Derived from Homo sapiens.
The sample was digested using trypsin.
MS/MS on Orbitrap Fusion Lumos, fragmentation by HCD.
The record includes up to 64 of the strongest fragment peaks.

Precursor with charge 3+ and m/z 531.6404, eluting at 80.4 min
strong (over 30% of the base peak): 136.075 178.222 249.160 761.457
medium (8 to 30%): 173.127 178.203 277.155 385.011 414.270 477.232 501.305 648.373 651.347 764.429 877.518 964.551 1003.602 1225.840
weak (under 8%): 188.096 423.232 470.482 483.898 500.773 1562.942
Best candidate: YLEAIK(gg)IFSGPLK (0.99)
PTMs: a diglycine remnant of ubiquitin on K6
Elemental formula: C76H121N17O20
Theoretical neutral mass: 1591.8974 Da
Bond coverage: 7 of 12
Order taken from the database: Y1-L2, E3-A4, G10-K13
Peaks accounted for:
y4	414.27
y5 +S	501.31
y6 +F	648.37
y7 +I	761.46
y8 +K(gg)	1003.60
b2 +YL	277.16
b4 +EA	477.23
a2	249.16
Y immonium	136.08